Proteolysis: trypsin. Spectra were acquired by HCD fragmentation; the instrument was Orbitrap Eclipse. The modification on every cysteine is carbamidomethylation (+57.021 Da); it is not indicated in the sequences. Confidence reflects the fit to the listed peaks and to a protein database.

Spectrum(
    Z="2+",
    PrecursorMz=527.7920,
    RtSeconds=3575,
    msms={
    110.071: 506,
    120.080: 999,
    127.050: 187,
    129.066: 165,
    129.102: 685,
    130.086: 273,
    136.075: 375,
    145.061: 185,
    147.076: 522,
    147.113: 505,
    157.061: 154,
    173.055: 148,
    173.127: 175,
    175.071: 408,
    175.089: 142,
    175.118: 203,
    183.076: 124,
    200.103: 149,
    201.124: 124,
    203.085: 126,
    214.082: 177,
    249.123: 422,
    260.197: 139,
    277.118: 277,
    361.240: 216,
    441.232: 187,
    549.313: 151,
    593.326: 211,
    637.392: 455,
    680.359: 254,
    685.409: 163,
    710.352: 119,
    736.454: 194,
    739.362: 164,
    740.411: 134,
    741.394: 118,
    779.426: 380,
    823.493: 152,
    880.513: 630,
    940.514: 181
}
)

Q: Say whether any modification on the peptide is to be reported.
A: The answer is no.

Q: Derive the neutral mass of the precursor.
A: Evaluating 2 × (m/z − 1.00728) gives 1053.569 Da.

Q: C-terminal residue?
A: Lysine (K)

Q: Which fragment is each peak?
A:
147.11 → y1 +K
260.20 → y2 +L
361.24 → y3 +T
637.39 → y5 +YI
736.45 → y6 +V
823.49 → y7 +S
880.51 → y8 +G
175.07 → b2 +SS
129.10 → y1-H2O
130.09 → y1-NH3
157.06 → b2-H2O
214.08 → b3-H2O
147.08 → a2
136.08 → immonium Y

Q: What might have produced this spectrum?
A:
#1 SSGSVYITLK, probability 99%